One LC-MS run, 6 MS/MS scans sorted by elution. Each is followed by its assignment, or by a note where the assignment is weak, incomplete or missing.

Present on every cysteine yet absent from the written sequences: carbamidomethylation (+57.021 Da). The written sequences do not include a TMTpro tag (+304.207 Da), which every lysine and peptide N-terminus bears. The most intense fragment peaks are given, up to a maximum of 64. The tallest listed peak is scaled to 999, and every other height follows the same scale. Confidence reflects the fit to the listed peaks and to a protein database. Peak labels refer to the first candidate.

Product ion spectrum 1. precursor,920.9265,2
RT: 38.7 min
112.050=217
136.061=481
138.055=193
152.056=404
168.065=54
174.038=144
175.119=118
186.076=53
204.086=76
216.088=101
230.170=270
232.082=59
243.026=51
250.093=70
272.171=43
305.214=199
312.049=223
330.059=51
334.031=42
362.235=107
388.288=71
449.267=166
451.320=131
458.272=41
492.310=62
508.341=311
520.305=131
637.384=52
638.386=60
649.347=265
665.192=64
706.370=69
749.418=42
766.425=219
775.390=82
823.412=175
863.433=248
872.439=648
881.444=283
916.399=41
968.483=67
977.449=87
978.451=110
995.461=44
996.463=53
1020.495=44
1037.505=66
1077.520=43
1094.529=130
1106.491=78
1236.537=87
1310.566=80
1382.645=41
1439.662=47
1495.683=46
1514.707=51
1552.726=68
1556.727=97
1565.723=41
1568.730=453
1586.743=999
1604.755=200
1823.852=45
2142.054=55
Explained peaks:
508.341,y2
881.444,y5
649.347,b4
766.425,y4
305.214,tag ion
449.267,b2
520.305,b3
451.320,y1
1094.529,y8-H3PO4
362.235,b1
977.449,b8-H3PO4
775.390,b6-H3PO4
1106.491,b9-H3PO4
706.370,b5
968.483,y6
1037.505,y7-H3PO4
492.310,a3
637.384,y3
Proposed peptide: GSAEGS(+79.97)SDEEGK
Posterior probability: 0.95
Other candidates: GSAEGSS(+79.97)DEEGK, 0.05
The fragments leave the site open.
Molecular formula: C59[13C]14H120N15[15N]4O33P; Backbone bonds with an ion: 11 of 11

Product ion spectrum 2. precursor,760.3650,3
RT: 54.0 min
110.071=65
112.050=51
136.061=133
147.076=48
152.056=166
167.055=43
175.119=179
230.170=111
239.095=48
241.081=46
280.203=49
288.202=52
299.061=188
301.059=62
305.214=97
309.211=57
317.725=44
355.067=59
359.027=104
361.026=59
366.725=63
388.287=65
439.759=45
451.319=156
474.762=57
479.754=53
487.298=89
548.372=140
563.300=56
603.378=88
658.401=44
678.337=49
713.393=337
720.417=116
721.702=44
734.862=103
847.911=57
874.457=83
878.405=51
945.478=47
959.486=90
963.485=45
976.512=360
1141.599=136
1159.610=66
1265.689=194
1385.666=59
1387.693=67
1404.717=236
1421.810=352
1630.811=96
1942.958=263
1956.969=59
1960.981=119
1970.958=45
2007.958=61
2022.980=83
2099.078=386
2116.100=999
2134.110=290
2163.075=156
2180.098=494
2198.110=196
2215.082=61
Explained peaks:
976.512,b5
713.393,y6
175.119,y1
734.862,b9-H3PO4++
305.214,tag ion
959.486,b5-NH3
487.298,y4
366.725,b3++
847.911,b11-H3PO4++
309.211,b2++
479.754,b5-H2O++
945.478,y8-H3PO4
Proposed peptide: RRDEDM(+15.99)LYS(+79.97)PELAQR
Posterior probability: 0.99
Molecular formula: C86[13C]7H153N26[15N]2O34PS; Backbone bonds with an ion: 6 of 14

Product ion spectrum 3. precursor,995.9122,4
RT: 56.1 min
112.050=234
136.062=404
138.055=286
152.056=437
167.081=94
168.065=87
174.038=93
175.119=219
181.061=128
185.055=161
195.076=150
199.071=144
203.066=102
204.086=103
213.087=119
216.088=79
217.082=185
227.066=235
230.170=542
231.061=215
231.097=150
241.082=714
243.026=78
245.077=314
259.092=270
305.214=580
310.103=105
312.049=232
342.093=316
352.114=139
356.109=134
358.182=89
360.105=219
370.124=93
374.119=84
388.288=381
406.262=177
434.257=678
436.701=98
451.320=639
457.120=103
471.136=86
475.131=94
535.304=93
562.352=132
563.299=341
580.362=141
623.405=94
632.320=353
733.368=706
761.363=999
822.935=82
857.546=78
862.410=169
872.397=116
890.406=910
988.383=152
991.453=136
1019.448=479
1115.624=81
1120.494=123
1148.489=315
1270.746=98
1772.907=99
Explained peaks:
761.363,b4-H3PO4
890.406,b5-H3PO4
434.257,b1
451.320,y1
305.214,tag ion
1019.448,b6-H3PO4
632.320,b3-H3PO4
563.299,b2
342.093,EDD-H2O internal
1148.489,b7-H3PO4
360.105,EDD internal
406.262,a1
988.383,b5
580.362,y2
356.109,EED-H2O internal
562.352,y2-H2O
1772.907,y9
1270.746,y5
475.131,DDED internal
535.304,a2
374.119,EED internal
Proposed peptide: EES(+79.97)EEEEEDDEDDDEEDEEEEKEK
Posterior probability: 0.90
Molecular formula: C138[13C]21H242N29[15N]6O80P; Backbone bonds with an ion: 7 of 23

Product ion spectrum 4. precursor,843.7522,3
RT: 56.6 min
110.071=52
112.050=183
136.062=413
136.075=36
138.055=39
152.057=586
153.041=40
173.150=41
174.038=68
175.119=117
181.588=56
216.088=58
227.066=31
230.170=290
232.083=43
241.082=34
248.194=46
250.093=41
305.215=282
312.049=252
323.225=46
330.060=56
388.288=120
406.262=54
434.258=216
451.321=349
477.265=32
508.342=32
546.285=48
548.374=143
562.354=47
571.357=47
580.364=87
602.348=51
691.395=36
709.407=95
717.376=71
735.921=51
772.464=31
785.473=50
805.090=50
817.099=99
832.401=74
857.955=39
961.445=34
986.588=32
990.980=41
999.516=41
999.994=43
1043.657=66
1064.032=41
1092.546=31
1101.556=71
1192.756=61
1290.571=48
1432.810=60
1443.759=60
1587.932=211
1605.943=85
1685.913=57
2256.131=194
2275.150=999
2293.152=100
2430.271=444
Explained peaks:
451.321,y1
305.215,tag ion
434.258,b1
709.407,y3
580.364,y2
832.401,b5-H3PO4
717.376,b4-H3PO4
406.262,a1
735.921,y7++
602.348,b3-H3PO4
1290.571,b9-H3PO4
571.357,y4++
562.354,y2-H2O
990.980,b12-H3PO4++
999.516,y12-H3PO4++
857.955,y9++
691.395,y3-H2O
961.445,b6-H3PO4
Proposed peptide: EVS(+79.97)DDEAEEKEEK
Posterior probability: 0.99
Molecular formula: C85[13C]21H173N18[15N]6O43P; Backbone bonds with an ion: 7 of 12

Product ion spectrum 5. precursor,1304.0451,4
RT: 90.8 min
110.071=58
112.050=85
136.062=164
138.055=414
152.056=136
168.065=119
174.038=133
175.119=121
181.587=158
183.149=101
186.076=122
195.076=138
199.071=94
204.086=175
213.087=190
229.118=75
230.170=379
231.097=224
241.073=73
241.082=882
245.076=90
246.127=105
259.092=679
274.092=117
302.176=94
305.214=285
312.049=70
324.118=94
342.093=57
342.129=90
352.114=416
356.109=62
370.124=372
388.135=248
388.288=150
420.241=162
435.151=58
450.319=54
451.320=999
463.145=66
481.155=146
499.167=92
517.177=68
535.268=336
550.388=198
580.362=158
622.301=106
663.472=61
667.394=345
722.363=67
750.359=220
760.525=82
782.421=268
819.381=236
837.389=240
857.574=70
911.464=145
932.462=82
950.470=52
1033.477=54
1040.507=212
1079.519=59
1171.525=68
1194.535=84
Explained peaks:
451.320,y1
370.124,EEE-H2O internal
667.394,y3
535.268,b2
305.214,tag ion
782.421,y4
388.135,EEE internal
837.389,b5
819.381,b5-H2O
750.359,b4
1040.507,y6
420.241,b1
580.362,y2
911.464,y5
622.301,b3
1194.535,b8
932.462,b6-H2O
517.177,EEEE internal
1171.525,b16-H3PO4++
722.363,a4
1079.519,b7
950.470,b6
Proposed peptide: DDSQSLEDDS(+79.97)GKEDDDAECLVEEEEEEEEEEEDSEK
Posterior probability: 0.90
Molecular formula: C187[13C]21H322N43[15N]6O101PS; Backbone bonds with an ion: 14 of 35

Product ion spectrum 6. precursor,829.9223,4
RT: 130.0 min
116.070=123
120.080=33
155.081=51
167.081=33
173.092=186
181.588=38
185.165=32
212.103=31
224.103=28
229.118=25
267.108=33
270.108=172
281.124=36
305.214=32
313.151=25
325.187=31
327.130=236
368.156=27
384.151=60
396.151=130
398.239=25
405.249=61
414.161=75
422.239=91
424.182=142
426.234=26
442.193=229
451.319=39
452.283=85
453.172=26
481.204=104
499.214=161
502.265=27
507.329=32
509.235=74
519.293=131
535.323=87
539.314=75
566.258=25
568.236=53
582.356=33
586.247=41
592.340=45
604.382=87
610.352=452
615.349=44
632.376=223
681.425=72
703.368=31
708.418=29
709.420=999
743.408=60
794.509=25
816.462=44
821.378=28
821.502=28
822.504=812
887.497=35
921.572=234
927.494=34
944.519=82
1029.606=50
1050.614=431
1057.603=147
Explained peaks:
709.420,b4
822.504,b5
610.352,b3
1050.614,b7
327.130,y4-H2O
921.572,b6
442.193,y5
632.376,PPPLNL internal
173.092,y2
270.108,y3-H2O
499.214,y6
424.182,y5-H2O
519.293,PPPLN internal
116.070,y1
481.204,y6-H2O
422.239,PPLN internal
535.323,PPLNL internal
452.283,b1
539.314,b2
681.425,a4
405.249,PPPL internal
568.236,y7-H2O
155.081,y2-H2O
592.340,b3-H2O
586.247,y7
120.080,imm. F
582.356,a3
305.214,tag ion
212.103,GPG internal
325.187,PLN internal
426.234,PSAGL internal
229.118,VE internal
794.509,a5
313.151,PSAG internal
Proposed peptide: FSAVLVEPPPLNLPSAGLSS(+79.97)QELSGPGDGP
Posterior probability: 0.30
Other candidates: FSAVLVEPPPLNLPSAGLS(+79.97)SQELSGPGDGP, 0.30; FSAVLVEPPPLNLPS(+79.97)AGLSSQELSGPGDGP, 0.25
The fragments leave the site open.

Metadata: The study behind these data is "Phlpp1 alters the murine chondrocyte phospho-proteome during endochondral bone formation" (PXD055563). Sample species: Mus musculus. Recorded for this sample: material: chondrocytes; extract: phosphopeptide enriched (Fe-NTA); fraction: 06. The digest was prepared with trypsin. Instrument for these spectra: Orbitrap Fusion Lumos.